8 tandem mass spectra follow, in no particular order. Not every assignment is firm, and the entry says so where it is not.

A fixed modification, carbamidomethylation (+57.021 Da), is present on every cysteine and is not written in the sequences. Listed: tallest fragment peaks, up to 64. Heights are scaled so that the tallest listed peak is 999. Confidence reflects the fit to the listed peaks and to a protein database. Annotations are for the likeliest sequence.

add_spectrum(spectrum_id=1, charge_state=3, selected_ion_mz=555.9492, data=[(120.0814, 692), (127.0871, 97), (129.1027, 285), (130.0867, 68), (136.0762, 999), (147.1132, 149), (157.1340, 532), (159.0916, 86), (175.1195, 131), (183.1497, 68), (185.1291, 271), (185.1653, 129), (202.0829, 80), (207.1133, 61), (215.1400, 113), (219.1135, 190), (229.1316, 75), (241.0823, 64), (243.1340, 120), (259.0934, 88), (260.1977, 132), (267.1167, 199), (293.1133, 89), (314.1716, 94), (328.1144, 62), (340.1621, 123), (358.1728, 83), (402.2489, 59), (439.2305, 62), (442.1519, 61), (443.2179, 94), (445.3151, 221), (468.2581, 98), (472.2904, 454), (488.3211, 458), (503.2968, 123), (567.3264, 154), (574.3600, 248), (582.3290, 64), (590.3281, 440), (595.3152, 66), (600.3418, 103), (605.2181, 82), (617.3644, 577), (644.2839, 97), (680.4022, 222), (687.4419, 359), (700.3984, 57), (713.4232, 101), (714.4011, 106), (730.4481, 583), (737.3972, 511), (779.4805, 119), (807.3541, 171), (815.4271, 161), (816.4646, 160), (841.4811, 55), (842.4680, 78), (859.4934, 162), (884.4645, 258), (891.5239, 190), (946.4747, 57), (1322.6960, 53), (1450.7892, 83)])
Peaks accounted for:
147.11: y1 +K
260.20: y2 +I
488.32: y4 +GK[Carbamyl]
617.36: y5 +E
730.45: y6 +L
859.49: y7 +E
185.13: b2 +AL
314.17: b3 +E
443.22: b4 +E
807.35: b7 +SNY
129.10: y1-H2O
130.09: y1-NH3
600.34: y5-NH3
713.42: y6-NH3
841.48: y7-H2O
842.47: y7-NH3
157.13: a2
340.16: EGK[Carbamyl]-H2O internal
358.17: EGK[Carbamyl] internal
136.08: imm Y
Call: ALEESNYELEGK[Carbamyl]IK (highly likely, 90%)

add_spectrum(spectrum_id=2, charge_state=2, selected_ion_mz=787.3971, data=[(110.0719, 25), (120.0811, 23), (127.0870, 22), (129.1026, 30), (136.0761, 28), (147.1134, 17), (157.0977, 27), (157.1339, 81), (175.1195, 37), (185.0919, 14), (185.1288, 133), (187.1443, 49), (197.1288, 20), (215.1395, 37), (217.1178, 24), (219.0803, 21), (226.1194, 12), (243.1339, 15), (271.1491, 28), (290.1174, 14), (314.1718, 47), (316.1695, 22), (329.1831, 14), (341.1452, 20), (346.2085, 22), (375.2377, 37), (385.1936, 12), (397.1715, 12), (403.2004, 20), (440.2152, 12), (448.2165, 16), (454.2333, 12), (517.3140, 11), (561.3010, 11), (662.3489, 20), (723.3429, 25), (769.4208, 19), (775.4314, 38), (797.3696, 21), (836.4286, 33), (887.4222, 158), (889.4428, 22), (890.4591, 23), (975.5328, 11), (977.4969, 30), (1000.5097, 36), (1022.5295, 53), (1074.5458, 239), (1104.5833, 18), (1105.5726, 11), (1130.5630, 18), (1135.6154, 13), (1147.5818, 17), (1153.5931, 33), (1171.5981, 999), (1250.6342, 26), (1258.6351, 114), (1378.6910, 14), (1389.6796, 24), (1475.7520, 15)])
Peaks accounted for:
175.12: y1 +R
375.24: y3 +SI
561.30: y5 +AD
662.35: y6 +T
775.43: y7 +L
890.46: y8 +D
977.50: y9 +S
1074.55: y10 +P
1171.60: y11 +P
1258.64: y12 +S
1389.68: y13 +M
185.13: b2 +IA
316.17: b3 +M
403.20: b4 +S
1153.59: y11-H2O
385.19: b4-H2O
157.13: a2
157.10: SP-CO internal
185.09: SP internal
187.14: LT-CO internal
197.13: LT-H2O internal
215.14: LT internal
219.08: MS internal
290.12: AMS internal
397.17: PPSD internal
Call: IAMSPPSDLTADSIR (almost certain, 99%)

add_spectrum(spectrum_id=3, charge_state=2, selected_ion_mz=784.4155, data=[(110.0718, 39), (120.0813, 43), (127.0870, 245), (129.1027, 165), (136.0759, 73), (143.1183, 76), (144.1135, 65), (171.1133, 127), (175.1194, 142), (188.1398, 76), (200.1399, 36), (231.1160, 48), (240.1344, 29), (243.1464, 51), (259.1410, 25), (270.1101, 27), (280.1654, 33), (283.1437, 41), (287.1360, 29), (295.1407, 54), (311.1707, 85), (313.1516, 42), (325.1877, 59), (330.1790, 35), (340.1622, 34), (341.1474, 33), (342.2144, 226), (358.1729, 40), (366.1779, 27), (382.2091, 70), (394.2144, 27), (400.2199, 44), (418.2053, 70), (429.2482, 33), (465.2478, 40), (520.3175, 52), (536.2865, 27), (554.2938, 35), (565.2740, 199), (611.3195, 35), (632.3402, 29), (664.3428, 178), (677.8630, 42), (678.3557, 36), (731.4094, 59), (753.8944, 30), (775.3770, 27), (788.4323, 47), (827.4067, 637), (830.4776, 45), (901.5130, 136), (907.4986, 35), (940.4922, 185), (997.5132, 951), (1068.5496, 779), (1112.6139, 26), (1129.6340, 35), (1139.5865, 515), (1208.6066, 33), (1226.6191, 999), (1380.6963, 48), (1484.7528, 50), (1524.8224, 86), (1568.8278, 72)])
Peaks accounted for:
175.12: y1 +R
418.21: y3 +NE
565.27: y4 +F
664.34: y5 +V
827.41: y6 +Y
940.49: y7 +I
997.51: y8 +G
1068.55: y9 +A
1139.59: y10 +A
1226.62: y11 +S
171.11: b2 +VA
342.21: b3 +K[Carbamyl]
429.25: b4 +S
287.14: y2-NH3
1208.61: y11-H2O
1380.70: y12-NH3
325.19: b3-NH3
554.29: b6-NH3
611.32: b7-NH3
143.12: a2
243.15: AK[Carbamyl] internal
259.14: K[Carbamyl]S internal
330.18: AK[Carbamyl]S internal
120.08: imm F
136.08: imm Y
Call: VAK[Carbamyl]SAAGIYVFNER (highly likely, 90%)

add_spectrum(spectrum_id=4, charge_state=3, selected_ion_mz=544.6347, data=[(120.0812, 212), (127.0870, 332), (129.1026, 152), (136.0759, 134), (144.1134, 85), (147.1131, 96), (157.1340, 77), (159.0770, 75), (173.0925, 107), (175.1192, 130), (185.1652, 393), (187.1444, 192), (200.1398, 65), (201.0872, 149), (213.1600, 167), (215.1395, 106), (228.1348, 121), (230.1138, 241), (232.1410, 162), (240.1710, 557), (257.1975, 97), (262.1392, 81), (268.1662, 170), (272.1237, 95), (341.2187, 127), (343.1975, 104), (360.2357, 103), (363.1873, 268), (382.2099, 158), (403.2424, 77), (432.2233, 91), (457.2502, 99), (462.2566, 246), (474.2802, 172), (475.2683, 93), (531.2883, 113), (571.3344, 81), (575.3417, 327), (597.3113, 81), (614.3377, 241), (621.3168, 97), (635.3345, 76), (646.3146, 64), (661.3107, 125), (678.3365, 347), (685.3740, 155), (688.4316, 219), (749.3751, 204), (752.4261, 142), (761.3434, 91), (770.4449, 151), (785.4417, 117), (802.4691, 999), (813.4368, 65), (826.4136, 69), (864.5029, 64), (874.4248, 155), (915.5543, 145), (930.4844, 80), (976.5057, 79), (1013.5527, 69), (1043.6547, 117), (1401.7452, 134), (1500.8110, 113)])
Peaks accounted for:
175.12: y1 +R
232.14: y2 +G
403.24: y3 +K[Carbamyl]
474.28: y4 +A
621.32: y5 +M[Oxidation]
678.34: y6 +G
749.38: y7 +A
976.51: y10 +GGL
213.16: b2 +VI
770.44: b8
457.25: y4-NH3
614.34: y6-CH4SO
661.31: y6-NH3
685.37: y7-CH4SO
1013.55: y11-CH4SO
1401.75: y14-H2O
752.43: b8-H2O
185.17: a2
228.13: GGL internal
343.20: ITQ internal
Call: VITQLTGGLAGM[Oxidation]AK[Carbamyl]GR (highly likely, 90%)

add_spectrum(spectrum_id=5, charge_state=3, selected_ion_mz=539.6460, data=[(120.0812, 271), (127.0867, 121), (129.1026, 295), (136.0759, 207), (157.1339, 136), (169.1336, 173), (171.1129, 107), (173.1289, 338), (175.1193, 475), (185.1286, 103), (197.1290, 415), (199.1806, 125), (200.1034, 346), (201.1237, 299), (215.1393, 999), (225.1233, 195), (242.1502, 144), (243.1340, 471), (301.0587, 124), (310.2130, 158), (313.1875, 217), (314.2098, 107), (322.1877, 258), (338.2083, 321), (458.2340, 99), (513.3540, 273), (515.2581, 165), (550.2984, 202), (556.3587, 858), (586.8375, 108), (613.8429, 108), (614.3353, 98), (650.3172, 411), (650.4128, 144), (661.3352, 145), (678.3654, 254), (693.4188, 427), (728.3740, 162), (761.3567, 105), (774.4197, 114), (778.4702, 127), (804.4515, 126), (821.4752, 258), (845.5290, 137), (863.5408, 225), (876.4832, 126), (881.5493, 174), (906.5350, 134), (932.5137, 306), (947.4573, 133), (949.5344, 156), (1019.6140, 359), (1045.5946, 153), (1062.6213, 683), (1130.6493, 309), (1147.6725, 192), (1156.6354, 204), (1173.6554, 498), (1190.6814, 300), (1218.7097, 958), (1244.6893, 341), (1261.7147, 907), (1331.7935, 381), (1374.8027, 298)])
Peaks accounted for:
175.12: y1 +R
556.36: y4 +PLK[Carbamyl]
693.42: y5 +H
821.48: y6 +Q
949.53: y7 +Q
1062.62: y8 +L
1190.68: y9 +Q
1261.71: y10 +A
1374.80: y11 +I
243.13: b2 +EL
804.45: y6-NH3
932.51: y7-NH3
1045.59: y8-NH3
1173.66: y9-NH3
1244.69: y10-NH3
225.12: b2-H2O
338.21: b3-H2O
215.14: a2
157.13: IA-CO internal
185.13: IA internal
200.10: AQ internal
242.15: QL internal
313.19: IAQ internal
Call: ELIAQLQQHPLK[Carbamyl]R (highly likely, 90%)

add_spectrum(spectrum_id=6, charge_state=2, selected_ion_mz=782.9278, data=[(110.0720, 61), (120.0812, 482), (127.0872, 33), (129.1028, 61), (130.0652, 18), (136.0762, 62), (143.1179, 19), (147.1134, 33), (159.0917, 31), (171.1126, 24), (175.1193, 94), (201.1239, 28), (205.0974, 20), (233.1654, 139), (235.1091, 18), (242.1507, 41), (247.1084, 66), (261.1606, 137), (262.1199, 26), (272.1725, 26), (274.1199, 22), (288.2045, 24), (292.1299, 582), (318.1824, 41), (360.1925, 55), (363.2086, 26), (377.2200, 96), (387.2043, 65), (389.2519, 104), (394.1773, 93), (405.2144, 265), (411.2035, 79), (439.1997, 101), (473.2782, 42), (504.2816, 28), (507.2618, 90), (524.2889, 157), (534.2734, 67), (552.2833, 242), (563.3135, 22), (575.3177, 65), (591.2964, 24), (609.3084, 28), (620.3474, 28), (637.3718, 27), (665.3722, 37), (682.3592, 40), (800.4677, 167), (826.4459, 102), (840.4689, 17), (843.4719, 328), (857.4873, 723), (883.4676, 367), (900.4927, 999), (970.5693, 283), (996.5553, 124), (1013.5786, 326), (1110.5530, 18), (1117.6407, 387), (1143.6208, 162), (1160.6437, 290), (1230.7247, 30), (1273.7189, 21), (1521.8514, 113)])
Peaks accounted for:
175.12: y1 +R
288.20: y2 +I
389.25: y3 +T
504.28: y4 +D
575.32: y5 +A
843.47: y7 +PK[Carbamyl]
900.49: y8 +G
1013.58: y9 +I
1160.64: y10 +F
1273.72: y11 +I
637.37: y11++
292.13: b3 +SGF
405.21: b4 +I
552.28: b5 +F
665.37: b6 +I
826.45: y7-NH3
883.47: y8-NH3
996.56: y9-NH3
1143.62: y10-NH3
274.12: b3-H2O
387.20: b4-H2O
534.27: b5-H2O
377.22: a4
524.29: a5
143.12: IG-CO internal
171.11: IG internal
205.10: GF internal
233.17: FI-CO internal
261.16: FI internal
318.18: GFI internal
120.08: imm F
Call: SGFIFIGPK[Carbamyl]ADTIR (highly likely, 90%)

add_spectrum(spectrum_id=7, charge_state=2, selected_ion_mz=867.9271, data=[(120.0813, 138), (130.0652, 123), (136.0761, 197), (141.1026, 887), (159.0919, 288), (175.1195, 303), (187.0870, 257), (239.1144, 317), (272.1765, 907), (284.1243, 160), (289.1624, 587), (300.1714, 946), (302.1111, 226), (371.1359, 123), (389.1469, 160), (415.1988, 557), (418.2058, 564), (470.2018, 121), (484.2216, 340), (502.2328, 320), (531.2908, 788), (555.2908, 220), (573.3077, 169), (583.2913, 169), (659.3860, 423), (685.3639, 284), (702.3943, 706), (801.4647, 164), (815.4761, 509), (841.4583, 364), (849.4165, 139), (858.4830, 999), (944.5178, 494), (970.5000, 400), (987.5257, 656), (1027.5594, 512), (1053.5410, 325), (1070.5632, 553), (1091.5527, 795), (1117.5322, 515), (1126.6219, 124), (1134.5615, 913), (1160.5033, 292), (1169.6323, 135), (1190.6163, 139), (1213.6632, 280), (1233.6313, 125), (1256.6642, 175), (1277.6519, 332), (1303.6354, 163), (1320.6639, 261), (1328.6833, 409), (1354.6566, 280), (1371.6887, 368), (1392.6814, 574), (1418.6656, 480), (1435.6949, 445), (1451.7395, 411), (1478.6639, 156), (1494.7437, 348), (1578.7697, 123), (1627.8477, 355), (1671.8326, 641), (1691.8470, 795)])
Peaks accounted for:
175.12: y1 +R
289.16: y2 +N
418.21: y3 +E
531.29: y4 +L
702.39: y5 +K[Carbamyl]
801.46: y6 +V
858.48: y7 +G
987.53: y8 +E
1134.56: y9 +M[Oxidation]
1233.63: y10 +V
1320.66: y11 +S
1435.69: y12 +D
300.17: b2 +LW
415.20: b3 +D
502.23: b4 +S
685.36: y5-NH3
841.46: y7-NH3
970.50: y8-NH3
1070.56: y9-CH4SO
1117.53: y9-NH3
1169.63: y10-CH4SO
1256.66: y11-CH4SO
1303.64: y11-NH3
1371.69: y12-CH4SO
1418.67: y12-NH3
484.22: b4-H2O
583.29: b5-H2O
272.18: a2
371.14: WDS-H2O internal
389.15: WDS internal
159.09: imm W
Call: LWDSVM[Oxidation]EGVK[Carbamyl]LENR (highly likely, 90%)

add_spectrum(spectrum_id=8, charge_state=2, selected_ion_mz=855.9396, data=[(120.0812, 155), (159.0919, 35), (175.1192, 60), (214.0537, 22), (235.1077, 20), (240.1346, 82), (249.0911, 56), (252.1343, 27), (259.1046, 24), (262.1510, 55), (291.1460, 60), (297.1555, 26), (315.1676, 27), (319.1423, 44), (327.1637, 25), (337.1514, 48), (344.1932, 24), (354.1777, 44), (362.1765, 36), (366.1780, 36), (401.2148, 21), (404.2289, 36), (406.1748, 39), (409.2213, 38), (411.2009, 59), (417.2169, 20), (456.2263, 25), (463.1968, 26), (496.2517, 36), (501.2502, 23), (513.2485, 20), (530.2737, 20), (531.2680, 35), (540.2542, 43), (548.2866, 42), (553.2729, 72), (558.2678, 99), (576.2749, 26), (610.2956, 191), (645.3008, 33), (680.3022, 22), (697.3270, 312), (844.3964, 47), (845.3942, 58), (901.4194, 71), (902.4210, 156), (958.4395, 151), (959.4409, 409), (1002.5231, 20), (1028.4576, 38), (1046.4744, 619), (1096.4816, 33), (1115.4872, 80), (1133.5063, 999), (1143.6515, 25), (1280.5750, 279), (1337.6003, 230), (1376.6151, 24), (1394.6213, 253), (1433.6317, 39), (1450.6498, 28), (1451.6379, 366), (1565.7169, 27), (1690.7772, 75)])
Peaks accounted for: nothing assigned
Call: no confident match

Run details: Sample origin: Enterobacter cloacae. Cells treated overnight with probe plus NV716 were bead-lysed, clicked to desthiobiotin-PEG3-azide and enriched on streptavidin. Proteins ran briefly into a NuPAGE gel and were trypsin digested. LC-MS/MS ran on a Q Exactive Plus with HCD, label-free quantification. The digest was prepared with trypsin. Mass spectrometer: Q Exactive Plus. Note that fragments of known charge are reported as if singly charged.